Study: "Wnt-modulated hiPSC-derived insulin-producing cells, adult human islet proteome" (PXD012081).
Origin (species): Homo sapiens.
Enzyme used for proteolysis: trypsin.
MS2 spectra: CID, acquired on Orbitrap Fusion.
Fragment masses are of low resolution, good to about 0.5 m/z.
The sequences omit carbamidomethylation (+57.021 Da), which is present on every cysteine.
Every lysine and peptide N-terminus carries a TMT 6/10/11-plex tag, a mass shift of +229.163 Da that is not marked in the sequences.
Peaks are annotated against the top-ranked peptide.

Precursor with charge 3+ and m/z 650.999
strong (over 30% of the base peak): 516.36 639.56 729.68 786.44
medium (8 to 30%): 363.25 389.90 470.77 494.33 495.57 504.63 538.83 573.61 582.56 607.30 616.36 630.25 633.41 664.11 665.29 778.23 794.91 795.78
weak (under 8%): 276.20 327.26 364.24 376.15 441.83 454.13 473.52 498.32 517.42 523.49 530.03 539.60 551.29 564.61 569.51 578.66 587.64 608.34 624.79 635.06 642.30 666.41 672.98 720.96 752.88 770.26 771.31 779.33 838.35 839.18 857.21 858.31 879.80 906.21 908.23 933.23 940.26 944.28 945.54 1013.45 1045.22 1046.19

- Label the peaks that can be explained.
  * 276.20 = y2 +TR
* 363.25 = y3 +S
* 494.33 = y4 +M
* 607.30 = y5 +L
* 770.26 = y6 +Y
* 944.28 = y8 +SS
* 551.29 = b3 +SAY
* 778.23 = b6 +GGL
* 389.90 = b6^2+
* 504.63 = b8^2+ +QT
* 729.68 = b12^2+
* 794.91 = b13^2+ +M
* 495.57 = b8-18^2+
* 538.83 = b9-18^2+
* 582.56 = b10-18^2+
* 664.11 = b11-18^2+ or y12-17^2+
* 364.24 = y3 iso1
* 771.31 = y6 iso1
* 779.33 = b6 iso1

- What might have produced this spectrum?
  SAYGGLQTSSYLMSTR
Est. probability: 0.99

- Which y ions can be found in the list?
  y2, y3, y4, y5, y6 and y8.

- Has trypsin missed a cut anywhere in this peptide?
  Missed cleavages: none.

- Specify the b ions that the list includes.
  b3, b6, b8, b12 and b13.

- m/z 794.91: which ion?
  The identity of the m/z 794.91 peak is b13^2+: the first 13 residues (SAYGGLQTSSYLM), charge 2+.